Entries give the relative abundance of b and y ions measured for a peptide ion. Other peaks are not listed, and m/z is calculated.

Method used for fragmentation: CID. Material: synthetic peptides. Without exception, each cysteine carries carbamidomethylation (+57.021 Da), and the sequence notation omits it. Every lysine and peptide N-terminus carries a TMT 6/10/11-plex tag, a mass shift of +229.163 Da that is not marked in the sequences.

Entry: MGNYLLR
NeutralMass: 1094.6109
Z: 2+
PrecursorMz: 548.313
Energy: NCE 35
x: [175.119,288.203,361.211,401.287,418.232,532.275,564.350,678.393,695.338,735.415,808.422,921.507]
rel: [0.27,0.04,0.13,0.04,0.04,0.25,0.06,0.05,0.75,0.38,1.00,0.59]
ann: ["y1","y2","b1","y3","b2","b3","y4","y5","b4","y6","b5","b6"]

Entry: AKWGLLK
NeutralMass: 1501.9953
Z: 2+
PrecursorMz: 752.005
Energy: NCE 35
x: [301.207,376.276,423.276,451.287,489.360,507.829,564.371,602.444,658.465,659.465,844.545,845.545,901.566,1014.650,1127.734,1202.802]
rel: [0.10,0.69,0.03,0.10,0.40,0.21,0.18,0.68,0.92,0.78,0.46,1.00,0.23,0.56,0.68,0.20]
ann: ["b1","y1","y5^2","b4^2","y2","b5^2","b6^2","y3","b2","y4","b3","y5","b4","b5","b6","y6"]

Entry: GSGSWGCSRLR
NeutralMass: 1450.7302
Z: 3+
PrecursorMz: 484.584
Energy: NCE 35
x: [175.119,266.172,287.192,288.203,346.187,374.224,431.245,444.304,467.737,511.253,518.277,531.336,539.764,582.775,639.317,691.367,704.357,748.388,761.378,921.409,1008.441]
rel: [0.34,0.13,0.05,0.13,0.08,0.14,0.27,0.30,0.31,0.09,0.85,0.15,0.08,1.00,0.71,0.03,0.16,0.07,0.20,0.03,0.01]
ann: ["y1","y4^2","b1","y2","y5^2","b2","b3","y3","y7^2","y8^2","b4","y4","y9^2","b9^2","b10^2","y5","b5","y6","b6","b7","b8"]

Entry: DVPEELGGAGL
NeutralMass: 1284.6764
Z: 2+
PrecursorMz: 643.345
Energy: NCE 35
x: [260.160,317.182,345.197,374.203,444.266,487.287,541.318,616.330,670.361,799.404,842.425,912.488,941.494,969.509,1026.531,1097.568,1154.589]
rel: [0.04,0.07,1.00,0.22,0.33,0.22,0.19,0.26,0.15,0.33,0.30,0.56,0.52,0.19,0.19,0.04,0.04]
ann: ["y3","y4","b1","y5","b2","y6","b3","y7","b4","b5","y9","b6","y10","b7","b8","b9","b10"]

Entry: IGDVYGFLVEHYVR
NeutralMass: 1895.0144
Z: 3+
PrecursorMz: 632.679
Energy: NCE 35
x: [274.187,287.658,343.254,352.180,400.276,401.714,437.251,458.256,515.303,531.790,560.301,574.310,614.371,641.833,691.367,703.352,730.393,748.880,777.434,802.421,811.924,834.456,861.459,915.505,981.524,1062.573,1094.608,1119.595,1193.677,1322.719]
rel: [0.03,0.04,0.06,0.02,0.02,0.06,0.10,0.09,0.10,0.06,0.11,0.24,1.00,0.02,0.07,0.29,0.06,0.03,0.12,0.29,0.07,0.29,0.12,0.12,0.22,0.03,0.08,0.03,0.02,0.02]
ann: ["y2","y4^2","b1","y5^2","b2","y6^2","y3","y7^2","b3","y8^2","y9^2","y4","b4","y10^2","y11^2","y5","b11^2","y12^2","b5","y6","b12^2","b6","b13^2","y7","b7","y8","b8","y9","b9","b10"]

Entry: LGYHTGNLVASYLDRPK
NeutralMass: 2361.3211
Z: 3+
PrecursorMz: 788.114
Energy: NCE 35
x: [315.218,343.254,376.276,400.276,401.226,429.274,473.328,486.759,510.806,543.301,554.322,563.339,589.840,592.835,628.353,629.430,639.374,671.869,695.916,700.398,744.457,753.401,781.449,801.446,809.943,831.972,857.541,858.467,867.457,900.502,945.507,972.510,982.034,994.034,1010.544,1020.604,1085.594,1107.636,1178.673,1184.662,1255.700,1277.741,1505.795,1561.890,1662.938,1733.906]
rel: [0.45,0.14,0.22,0.10,0.09,0.02,0.31,0.38,0.02,0.34,0.05,0.17,0.09,0.19,0.12,0.21,0.09,0.07,0.05,0.19,0.26,1.00,0.22,0.09,0.03,0.34,0.10,0.09,0.07,0.36,0.19,0.05,0.12,0.05,0.36,0.10,0.09,0.14,0.21,0.07,0.02,0.07,0.02,0.03,0.02,0.19]
ann: ["y3^2","b1","y1","b2","b5^2","y5^2","y2","b7^2","y6^2","b8^2","y7^2","b3","y8^2","b9^2","b10^2","y3","y9^2","b11^2","y10^2","b4","y4","b12^2","y12^2","b5","b13^2","y13^2","y5","b6","b14^2","y14^2","b15^2","b7","y15^2","b16^2","y16^2","y6","b8","y7","y8","b9","b10","y9","b12","y12","y13","b14"]

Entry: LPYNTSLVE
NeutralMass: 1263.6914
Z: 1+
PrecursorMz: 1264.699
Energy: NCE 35
x: [603.370,717.413,818.461,905.493,922.452,1018.577,1117.646]
rel: [0.04,0.10,0.11,0.23,0.19,0.59,1.00]
ann: ["b3","b4","b5","b6","y8","b7","b8"]

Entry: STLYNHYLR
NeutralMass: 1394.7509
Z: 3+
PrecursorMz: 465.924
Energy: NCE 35
x: [175.119,288.203,294.666,317.202,351.688,418.250,433.219,451.266,473.253,489.761,531.334,540.285,554.785,588.325,611.327,694.397,702.368,808.440,865.432]
rel: [0.16,1.00,0.17,0.01,0.11,0.11,0.12,0.63,0.08,0.06,0.31,0.04,0.09,0.22,0.06,0.15,0.13,0.14,0.02]
ann: ["y1","y2","y4^2","b1","y5^2","b2","y6^2","y3","b6^2","y7^2","b3","y8^2","b7^2","y4","b8^2","b4","y5","b5","y6"]

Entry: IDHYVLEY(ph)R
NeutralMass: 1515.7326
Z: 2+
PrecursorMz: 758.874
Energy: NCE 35
x: [330.641,343.254,379.705,418.149,429.240,458.281,485.782,530.237,547.191,550.303,587.750,595.340,660.275,671.818,857.472,922.407,970.556,1059.466,1099.599,1174.493,1342.628]
rel: [0.02,0.13,0.03,0.53,0.05,1.00,0.03,0.34,0.06,0.04,0.05,0.17,0.17,0.06,0.22,0.12,0.12,0.87,0.41,0.16,0.05]
ann: ["y4^2","b1","b4^2","y2","b5^2","b2","b6^2","y7^2","y3","b7^2","y8^2","b3","y4","b8^2","b5","y6","b6","y7","b7","y8","b8"]

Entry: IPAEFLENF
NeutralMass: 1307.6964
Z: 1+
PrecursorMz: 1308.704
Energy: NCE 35
x: [409.172,440.307,511.344,522.256,640.387,669.324,787.455,798.367,900.539,966.457,1029.582,1143.625]
rel: [0.01,0.02,0.06,0.01,0.31,0.05,0.42,0.01,0.44,1.00,0.92,0.69]
ann: ["y3","b2","b3","y4","b4","y5","b5","y6","b6","y8","b7","b8"]

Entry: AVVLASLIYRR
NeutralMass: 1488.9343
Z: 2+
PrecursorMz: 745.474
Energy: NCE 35
x: [301.207,331.220,400.276,494.283,499.344,545.840,595.374,607.367,612.428,658.419,683.465,720.452,770.497,807.484,878.521,883.581,991.605,996.665,1090.673,1159.729,1189.742,1315.830]
rel: [0.13,0.03,0.23,0.03,0.26,0.03,0.10,0.04,0.22,0.51,0.19,0.05,0.11,0.07,0.09,0.11,0.10,0.25,0.09,0.10,0.04,1.00]
ann: ["b1","y2","b2","y3","b3","y9^2","y10^2","y4","b4","b10^2","b5","y5","b6","y6","y7","b7","y8","b8","y9","b9","y10","b10"]